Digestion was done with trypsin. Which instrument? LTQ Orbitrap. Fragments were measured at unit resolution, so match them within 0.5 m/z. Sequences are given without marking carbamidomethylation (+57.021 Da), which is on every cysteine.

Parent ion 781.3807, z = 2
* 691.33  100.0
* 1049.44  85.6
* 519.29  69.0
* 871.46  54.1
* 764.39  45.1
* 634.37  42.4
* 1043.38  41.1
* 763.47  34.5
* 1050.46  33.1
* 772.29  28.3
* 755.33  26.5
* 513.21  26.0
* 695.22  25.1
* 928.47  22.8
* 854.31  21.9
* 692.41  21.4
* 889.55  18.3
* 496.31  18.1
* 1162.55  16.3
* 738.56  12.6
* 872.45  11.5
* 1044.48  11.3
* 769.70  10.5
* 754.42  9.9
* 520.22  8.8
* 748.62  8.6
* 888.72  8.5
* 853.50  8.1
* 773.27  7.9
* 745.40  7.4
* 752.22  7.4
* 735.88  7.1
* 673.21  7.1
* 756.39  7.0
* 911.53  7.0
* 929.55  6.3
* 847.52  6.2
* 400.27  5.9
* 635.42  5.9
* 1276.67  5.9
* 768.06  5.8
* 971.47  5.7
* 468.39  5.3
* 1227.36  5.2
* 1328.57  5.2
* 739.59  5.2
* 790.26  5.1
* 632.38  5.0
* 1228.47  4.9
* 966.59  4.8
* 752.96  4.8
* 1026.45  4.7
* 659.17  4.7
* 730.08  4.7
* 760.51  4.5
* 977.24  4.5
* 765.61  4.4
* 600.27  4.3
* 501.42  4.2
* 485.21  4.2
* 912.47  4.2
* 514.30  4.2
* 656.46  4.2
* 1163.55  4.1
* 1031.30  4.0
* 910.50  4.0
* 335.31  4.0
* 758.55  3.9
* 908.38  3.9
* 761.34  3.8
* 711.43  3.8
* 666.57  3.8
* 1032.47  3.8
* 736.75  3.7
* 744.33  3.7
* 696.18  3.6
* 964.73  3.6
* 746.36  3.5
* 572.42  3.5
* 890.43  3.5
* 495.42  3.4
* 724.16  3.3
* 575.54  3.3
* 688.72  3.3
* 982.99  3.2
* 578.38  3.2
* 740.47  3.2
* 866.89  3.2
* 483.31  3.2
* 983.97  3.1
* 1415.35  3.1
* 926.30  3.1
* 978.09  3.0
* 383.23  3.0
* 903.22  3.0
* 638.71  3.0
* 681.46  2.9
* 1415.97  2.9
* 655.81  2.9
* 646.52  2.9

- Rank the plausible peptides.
  GDINICVVGDPSTSK
Est. probability: 99%
Alternatives: none

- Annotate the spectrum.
  335.31 y3 | 383.23 b4-NH3 | 400.27 b4 | 485.21 a5 | 496.31 b5-NH3 | 513.21 b5 | 514.30 b5 M+1 | 519.29 y5 | 520.22 y5 M+1 | 634.37 y6 | 635.42 y6 M+1 | 691.33 y7 | 692.41 y7 M+1 | 695.22 y13++ | 754.42 b7-H2O | 755.33 b7-NH3 | 756.39 b7-NH3 M+1 | 853.50 b8-H2O | 854.31 b8-NH3 | 871.46 b8 | 872.45 b8 M+1 | 889.55 y9 | 890.43 y9 M+1 | 910.50 b9-H2O | 928.47 b9 | 929.55 b9 M+1 | 1026.45 b10-NH3 | 1043.38 b10 | 1044.48 b10 M+1 | 1049.44 y10 | 1050.46 y10 M+1 | 1162.55 y11 | 1163.55 y11 M+1 | 1276.67 y12 | 1328.57 b13

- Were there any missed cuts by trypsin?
  Missed cleavages: none.

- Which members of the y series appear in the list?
  y3, y5, y6, y7, y9, y10, y11, y12 and y13.

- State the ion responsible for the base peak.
  At m/z 691.33 the ion is y7, which denotes the last 7 residues (GDPSTSK), charge 1+.

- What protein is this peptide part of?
  DNA replication licensing factor MCM6 (MCM6, P53091), residues 567 to 581.